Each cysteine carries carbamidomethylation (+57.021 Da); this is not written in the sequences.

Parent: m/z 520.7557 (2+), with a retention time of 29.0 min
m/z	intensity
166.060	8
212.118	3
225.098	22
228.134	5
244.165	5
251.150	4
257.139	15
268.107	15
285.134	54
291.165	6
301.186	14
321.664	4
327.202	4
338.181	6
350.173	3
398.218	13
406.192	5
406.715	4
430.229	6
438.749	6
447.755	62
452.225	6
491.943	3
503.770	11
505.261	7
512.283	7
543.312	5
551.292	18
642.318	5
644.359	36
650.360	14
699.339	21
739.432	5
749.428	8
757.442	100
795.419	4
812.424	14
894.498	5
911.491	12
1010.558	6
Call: MNTADTLFK - about even
Precursor neutral mass: 1039.497 Da
Peak annotations: 398.218 y7²⁺, 795.419 y7
Probably mixed in: FHLTIEGPK/2 at m/z 521.29, with 244.165 y2, 285.134 b2, 301.186 y3, 430.229 y4, 543.312 y5, 644.359 y6, 757.442 y7

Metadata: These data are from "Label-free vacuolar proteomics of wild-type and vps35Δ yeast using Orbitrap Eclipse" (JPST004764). Sample organism: Saccharomyces cerevisiae. The study asks which proteins, especially retromer cargoes, accumulate in the vacuole when the retromer subunit Vps35 is missing. Vacuoles were isolated from wild-type and vps35 deletion budding yeast grown to stationary phase and compared by label-free proteomics. Protein cleavage by trypsin. MS instrument: Orbitrap Eclipse | fragmentation: HCD.